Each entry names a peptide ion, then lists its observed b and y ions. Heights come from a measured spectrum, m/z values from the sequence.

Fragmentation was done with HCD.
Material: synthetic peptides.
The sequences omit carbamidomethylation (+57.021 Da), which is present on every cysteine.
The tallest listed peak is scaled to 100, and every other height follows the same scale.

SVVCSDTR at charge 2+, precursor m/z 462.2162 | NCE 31
175.12;5 = y1
187.11;54 = b2
276.17;75 = y2
286.18;5 = b3
319.63;8 = y5²⁺
369.17;8 = y6²⁺
391.19;3 = y3
478.23;32 = y4
638.26;87 = y5
737.32;100 = y6

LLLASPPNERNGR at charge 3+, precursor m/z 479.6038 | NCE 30
175.12;1 = y1
227.18;20 = b2
340.26;3 = b3
346.18;1 = y3
411.30;1 = b4
421.71;2 = y7²⁺
470.24;20 = y8²⁺
502.28;1 = y4
513.76;28 = y9²⁺
549.28;46 = y10²⁺
605.82;100 = y11²⁺
662.36;10 = y12²⁺
842.42;1 = y7
939.48;1 = y8

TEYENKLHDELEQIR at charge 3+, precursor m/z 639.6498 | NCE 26
175.12;2 = y1
231.10;36 = b2
288.20;1 = y2
394.16;4 = b3
416.26;3 = y3
508.25;4 = b8²⁺
520.26;8 = y8²⁺
523.20;2 = b4
545.30;5 = y4
565.76;7 = b9²⁺
576.80;3 = y9²⁺
630.28;6 = b10²⁺
640.85;5 = y10²⁺
658.39;6 = y5
686.82;2 = b11²⁺
697.87;13 = y11²⁺
751.34;1 = b12²⁺
762.39;18 = y12²⁺
765.34;1 = b6
787.43;7 = y6
815.37;1 = b13²⁺
843.93;100 = y13²⁺
878.43;2 = b7
902.46;12 = y7
908.45;6 = y14²⁺
1039.52;6 = y8
1152.60;2 = y9